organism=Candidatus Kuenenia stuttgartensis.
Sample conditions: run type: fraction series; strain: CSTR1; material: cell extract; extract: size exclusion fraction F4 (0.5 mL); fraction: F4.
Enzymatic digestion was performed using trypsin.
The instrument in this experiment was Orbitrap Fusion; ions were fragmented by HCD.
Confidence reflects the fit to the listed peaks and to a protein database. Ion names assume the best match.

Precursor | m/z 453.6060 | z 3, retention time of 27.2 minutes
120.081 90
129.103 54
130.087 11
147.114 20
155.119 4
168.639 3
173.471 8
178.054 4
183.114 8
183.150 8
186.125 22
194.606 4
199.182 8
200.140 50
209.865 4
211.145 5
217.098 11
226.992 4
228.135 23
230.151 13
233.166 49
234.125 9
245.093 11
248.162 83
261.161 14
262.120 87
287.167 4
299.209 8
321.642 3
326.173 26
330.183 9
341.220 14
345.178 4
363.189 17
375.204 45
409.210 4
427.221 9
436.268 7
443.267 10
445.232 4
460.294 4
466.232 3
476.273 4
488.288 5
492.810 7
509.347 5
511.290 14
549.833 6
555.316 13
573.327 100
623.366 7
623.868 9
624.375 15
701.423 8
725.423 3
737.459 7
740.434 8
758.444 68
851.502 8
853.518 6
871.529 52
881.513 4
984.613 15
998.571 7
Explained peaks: 120.081 = imm F | 129.103 = y1-H2O | 130.087 = y1-NH3 | 147.114 = y1 | 183.150 = int. PI-CO | 186.125 = int. GK | 200.140 = int. NL-CO | 211.145 = int. PI | 228.135 = int. NL | 230.151 = y2-H2O | 233.166 = a2 | 234.125 = int. FN-CO | 248.162 = y2 | 261.161 = b2 | 262.120 = int. FN | 287.167 = y5++ | 299.209 = int. LGK | 326.173 = int. PID | 341.220 = int. NLL | 345.178 = y3-H2O | 363.189 = y3 | 375.204 = b3 | 427.221 = int. PIDT | 436.268 = y8++ | 460.294 = a4 | 476.273 = y4 | 488.288 = b4 | 492.810 = y9++ | 549.833 = y10++ | 555.316 = y5-H2O | 573.327 = y5 | 623.366 = y11++ | 623.868 = y11++ M+1 | 701.423 = y6 | 740.434 = y7-H2O | 758.444 = y7 | 853.518 = y8-H2O | 871.529 = y8 | 984.613 = y9
Candidate: IFNLLGKPIDTK (high, 99%)
PTMs: none
Formula: C64H107N15O17
Precursor mass error: -0.6 ppm
Intensity explained: 86%
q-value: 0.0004
Protein: ATP synthase subunit beta (atpD, Q1Q3H0)
Protein positions: 96-107